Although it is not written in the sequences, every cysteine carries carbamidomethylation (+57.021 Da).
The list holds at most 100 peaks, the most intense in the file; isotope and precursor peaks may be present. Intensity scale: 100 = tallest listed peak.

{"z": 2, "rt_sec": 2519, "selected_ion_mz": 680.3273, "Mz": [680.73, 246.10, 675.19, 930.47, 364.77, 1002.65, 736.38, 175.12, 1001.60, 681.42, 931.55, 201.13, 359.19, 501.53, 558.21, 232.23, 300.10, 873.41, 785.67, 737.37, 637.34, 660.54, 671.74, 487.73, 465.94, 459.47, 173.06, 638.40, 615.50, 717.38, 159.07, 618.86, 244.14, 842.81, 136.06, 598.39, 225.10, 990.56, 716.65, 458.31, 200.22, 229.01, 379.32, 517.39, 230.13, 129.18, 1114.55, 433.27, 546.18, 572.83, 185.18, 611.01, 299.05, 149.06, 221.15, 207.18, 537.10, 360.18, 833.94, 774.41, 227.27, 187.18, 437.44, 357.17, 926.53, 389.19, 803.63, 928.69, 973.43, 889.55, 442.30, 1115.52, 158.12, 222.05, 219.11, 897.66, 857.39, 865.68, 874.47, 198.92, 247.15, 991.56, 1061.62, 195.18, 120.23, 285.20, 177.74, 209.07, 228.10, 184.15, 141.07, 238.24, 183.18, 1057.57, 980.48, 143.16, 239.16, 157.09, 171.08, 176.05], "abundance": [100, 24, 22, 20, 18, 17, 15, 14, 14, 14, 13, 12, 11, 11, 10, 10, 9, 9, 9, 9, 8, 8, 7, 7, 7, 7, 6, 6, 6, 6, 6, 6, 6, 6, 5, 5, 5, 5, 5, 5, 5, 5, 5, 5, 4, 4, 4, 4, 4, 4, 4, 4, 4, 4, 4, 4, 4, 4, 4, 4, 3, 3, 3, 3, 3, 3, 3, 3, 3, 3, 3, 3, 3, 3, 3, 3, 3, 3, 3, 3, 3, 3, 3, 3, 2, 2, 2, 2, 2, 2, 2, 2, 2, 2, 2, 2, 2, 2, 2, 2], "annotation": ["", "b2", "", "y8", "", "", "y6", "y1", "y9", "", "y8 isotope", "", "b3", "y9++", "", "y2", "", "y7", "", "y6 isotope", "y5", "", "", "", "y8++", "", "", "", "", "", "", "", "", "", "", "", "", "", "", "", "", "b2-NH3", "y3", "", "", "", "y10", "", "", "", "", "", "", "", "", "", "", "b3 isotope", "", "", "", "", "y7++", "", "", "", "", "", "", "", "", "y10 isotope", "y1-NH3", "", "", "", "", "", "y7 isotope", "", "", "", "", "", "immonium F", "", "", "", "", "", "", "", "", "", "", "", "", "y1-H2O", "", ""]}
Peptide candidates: {"MNLAGHVEEFGR": "99%"}
Molecular formula: C58H90N18O18S; Observed mass: 1358.640 Da; Order not fixed by the main ion series: M1-N2

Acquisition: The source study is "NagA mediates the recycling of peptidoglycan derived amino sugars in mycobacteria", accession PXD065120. Derived from Mycolicibacterium smegmatis. The sample: material: whole cells; medium: Middlebrook 7H9; time: mid-exponential phase (OD600 0.8); genotype: wild type. Digestion was done with trypsin. Spectra from Orbitrap Fusion. MS2 resolution: low (0.5 m/z tolerance).